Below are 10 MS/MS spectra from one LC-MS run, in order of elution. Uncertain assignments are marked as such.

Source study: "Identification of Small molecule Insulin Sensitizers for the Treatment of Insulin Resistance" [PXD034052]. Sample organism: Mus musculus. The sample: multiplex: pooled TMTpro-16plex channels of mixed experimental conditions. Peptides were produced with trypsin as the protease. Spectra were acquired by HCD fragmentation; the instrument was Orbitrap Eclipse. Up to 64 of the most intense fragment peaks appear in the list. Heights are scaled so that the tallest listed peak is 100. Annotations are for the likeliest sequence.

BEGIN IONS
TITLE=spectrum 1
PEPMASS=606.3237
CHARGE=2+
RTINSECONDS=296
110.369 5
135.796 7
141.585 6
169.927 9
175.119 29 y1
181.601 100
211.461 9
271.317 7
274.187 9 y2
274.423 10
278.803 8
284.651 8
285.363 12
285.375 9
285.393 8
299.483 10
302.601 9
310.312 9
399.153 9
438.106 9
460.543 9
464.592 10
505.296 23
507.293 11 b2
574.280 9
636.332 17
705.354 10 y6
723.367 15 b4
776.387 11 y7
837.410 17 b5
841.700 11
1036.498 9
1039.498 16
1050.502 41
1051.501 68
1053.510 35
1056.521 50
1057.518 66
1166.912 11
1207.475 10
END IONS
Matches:
* (tmtpro)-MASENTVR, fairly confident, 90%

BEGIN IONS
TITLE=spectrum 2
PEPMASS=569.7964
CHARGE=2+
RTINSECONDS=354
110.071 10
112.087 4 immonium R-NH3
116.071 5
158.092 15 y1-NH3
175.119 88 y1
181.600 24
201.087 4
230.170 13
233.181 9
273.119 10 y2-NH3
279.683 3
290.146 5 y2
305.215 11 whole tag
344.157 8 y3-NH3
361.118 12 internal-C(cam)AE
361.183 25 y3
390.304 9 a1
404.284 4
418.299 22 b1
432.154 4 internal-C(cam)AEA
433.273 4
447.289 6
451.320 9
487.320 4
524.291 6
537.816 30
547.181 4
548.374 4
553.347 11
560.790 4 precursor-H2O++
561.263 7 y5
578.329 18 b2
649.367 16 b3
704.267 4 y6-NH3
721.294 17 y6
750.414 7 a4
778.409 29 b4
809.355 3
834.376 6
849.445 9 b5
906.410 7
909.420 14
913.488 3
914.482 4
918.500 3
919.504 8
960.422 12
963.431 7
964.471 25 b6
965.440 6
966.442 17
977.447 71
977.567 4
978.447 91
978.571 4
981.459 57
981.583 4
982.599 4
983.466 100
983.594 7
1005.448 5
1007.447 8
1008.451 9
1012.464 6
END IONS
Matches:
* (tmtpro)-LC(cam)AEADR, confident, 99%

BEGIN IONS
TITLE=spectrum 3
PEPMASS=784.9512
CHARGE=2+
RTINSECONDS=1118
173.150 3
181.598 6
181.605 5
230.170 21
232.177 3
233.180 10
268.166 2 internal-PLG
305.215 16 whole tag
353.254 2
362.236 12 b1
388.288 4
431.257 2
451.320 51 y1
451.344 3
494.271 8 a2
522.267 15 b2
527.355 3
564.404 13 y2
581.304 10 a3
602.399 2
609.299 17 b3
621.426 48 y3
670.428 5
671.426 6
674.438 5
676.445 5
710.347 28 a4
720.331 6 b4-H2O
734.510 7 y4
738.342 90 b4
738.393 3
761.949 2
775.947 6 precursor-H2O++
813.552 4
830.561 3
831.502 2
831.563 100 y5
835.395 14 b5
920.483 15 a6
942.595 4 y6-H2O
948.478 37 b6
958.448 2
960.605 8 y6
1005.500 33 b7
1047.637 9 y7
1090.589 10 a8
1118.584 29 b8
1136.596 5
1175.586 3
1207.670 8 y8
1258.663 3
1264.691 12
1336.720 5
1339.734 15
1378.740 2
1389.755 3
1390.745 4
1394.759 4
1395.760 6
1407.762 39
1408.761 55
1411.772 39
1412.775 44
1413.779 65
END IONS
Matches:
* (tmtpro)-GC(cam)SEPLGLK(tmtpro), confident, 99%

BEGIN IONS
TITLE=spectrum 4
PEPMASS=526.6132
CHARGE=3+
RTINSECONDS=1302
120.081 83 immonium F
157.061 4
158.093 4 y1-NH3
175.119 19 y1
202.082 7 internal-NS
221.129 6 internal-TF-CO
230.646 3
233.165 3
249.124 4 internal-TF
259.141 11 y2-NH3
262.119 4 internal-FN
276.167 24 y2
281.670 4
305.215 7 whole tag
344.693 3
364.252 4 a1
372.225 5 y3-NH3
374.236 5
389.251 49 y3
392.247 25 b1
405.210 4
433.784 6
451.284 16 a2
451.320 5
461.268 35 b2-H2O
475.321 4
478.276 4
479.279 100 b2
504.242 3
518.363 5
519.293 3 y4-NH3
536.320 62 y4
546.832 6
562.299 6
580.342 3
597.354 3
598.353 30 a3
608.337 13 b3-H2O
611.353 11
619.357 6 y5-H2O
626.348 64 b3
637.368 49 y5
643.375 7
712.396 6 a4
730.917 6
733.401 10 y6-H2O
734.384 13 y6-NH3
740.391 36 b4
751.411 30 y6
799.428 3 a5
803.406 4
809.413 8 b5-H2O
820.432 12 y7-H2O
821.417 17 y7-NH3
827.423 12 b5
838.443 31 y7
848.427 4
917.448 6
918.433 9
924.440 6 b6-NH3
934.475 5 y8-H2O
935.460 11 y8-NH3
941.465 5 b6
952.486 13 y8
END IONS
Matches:
* (tmtpro)-SSFNSNTFLTR, confident, 99%

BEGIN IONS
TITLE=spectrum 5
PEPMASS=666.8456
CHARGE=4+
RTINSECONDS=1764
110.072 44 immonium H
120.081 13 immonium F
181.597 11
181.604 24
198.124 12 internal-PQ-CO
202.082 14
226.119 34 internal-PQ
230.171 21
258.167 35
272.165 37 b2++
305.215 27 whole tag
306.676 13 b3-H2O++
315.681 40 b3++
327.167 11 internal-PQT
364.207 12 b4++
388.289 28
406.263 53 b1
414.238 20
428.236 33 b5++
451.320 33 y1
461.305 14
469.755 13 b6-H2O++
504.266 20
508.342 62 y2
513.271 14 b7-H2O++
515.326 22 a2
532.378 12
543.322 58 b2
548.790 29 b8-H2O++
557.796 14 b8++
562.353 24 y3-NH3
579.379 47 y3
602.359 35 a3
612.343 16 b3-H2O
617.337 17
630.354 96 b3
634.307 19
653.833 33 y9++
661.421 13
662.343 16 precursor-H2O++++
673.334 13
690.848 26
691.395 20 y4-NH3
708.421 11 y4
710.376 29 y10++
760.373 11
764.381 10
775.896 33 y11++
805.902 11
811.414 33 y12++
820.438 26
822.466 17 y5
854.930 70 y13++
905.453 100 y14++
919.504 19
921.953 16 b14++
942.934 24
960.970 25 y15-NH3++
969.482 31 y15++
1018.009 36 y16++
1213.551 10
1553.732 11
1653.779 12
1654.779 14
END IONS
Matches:
* (tmtpro)-THSPQTSAMLFTVDNEAGK(tmtpro) with a sodium ion in place of a proton (+21.982 Da) (unlocalised), fairly confident, 90%

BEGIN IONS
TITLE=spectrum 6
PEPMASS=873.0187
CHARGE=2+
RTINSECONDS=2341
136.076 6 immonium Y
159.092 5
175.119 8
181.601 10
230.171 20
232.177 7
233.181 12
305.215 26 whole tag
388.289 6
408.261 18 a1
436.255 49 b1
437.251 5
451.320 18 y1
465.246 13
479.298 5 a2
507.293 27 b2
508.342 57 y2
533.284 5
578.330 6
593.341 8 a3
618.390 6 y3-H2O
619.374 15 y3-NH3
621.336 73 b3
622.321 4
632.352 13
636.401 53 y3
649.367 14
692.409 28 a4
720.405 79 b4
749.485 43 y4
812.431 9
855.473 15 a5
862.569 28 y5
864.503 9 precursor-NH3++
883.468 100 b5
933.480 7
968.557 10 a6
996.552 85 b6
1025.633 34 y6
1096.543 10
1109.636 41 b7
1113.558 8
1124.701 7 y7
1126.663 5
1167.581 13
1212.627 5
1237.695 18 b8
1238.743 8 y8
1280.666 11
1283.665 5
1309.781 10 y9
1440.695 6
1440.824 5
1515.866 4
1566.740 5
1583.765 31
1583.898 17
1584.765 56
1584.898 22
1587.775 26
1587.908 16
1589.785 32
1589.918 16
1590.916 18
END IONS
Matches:
* (tmtpro)-MANVYLIQGK(tmtpro), confident, 99%

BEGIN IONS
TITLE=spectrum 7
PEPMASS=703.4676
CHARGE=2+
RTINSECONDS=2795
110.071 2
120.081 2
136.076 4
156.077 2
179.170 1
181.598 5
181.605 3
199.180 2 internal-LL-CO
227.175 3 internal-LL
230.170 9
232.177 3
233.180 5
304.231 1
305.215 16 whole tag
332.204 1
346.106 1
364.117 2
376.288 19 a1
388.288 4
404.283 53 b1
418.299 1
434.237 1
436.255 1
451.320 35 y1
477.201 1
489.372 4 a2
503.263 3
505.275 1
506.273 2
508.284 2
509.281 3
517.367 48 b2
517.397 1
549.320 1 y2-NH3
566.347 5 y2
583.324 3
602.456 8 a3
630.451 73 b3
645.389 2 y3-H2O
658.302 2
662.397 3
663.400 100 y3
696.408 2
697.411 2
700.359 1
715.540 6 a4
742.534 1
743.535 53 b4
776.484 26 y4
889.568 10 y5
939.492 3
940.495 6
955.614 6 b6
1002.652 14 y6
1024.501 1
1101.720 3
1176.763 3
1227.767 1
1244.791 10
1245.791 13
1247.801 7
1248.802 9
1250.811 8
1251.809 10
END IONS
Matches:
* (tmtpro)-VLLLPDK(tmtpro), fairly confident, 95%

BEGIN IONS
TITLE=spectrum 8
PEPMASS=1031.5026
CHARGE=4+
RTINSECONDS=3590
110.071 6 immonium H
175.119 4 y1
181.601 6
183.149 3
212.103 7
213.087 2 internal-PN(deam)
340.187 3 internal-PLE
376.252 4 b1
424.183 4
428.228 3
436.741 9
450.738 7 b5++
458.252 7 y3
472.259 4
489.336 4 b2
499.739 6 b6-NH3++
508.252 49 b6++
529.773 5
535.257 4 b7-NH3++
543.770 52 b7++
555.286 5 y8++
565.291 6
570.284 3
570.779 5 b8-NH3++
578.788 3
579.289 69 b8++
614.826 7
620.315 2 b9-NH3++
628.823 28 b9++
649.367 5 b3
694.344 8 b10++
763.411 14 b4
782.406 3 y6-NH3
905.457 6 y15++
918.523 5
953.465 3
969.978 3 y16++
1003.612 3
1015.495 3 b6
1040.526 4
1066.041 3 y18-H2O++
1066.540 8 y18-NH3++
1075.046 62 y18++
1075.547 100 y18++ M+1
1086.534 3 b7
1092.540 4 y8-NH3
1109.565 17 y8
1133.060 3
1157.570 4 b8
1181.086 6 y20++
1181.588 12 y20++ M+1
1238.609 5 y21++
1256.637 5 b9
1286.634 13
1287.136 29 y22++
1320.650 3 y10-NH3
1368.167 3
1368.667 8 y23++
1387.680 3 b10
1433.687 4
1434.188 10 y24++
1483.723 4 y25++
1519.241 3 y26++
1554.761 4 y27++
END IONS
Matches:
* (tmtpro)-ALC(cam)NHDAAVMYPN(deam)PDPLETQSGVLDFYGQRPWR, confident, 98%

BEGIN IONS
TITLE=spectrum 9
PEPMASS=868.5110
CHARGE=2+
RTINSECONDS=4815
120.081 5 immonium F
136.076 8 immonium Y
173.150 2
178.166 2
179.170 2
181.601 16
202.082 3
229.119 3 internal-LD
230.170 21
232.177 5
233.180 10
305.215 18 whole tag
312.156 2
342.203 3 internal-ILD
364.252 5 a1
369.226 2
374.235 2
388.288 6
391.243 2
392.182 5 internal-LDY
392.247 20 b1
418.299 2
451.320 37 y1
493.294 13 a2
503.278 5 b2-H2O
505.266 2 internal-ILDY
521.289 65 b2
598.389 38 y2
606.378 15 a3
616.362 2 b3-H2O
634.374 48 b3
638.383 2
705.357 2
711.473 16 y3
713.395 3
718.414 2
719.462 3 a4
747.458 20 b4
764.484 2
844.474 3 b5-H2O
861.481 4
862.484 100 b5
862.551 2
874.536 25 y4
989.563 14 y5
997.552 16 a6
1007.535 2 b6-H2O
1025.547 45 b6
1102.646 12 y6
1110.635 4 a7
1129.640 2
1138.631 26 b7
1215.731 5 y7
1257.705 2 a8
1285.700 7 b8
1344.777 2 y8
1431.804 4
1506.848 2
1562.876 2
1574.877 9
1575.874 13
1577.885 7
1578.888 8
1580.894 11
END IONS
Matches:
* (tmtpro)-SEILDYLFK(tmtpro), confident, 99%

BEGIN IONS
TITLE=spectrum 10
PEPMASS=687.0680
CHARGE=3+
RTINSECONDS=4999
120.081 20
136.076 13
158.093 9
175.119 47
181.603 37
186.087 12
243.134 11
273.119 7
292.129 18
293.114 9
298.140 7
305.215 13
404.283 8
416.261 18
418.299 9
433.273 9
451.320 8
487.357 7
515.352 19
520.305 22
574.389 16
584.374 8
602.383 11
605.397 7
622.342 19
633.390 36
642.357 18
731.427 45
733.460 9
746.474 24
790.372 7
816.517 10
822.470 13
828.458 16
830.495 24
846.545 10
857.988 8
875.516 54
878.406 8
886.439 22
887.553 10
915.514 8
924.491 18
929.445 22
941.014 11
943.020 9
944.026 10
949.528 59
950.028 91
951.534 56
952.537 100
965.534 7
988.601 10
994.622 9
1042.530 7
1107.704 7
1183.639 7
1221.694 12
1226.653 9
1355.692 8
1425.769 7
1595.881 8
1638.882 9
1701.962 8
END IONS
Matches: not identified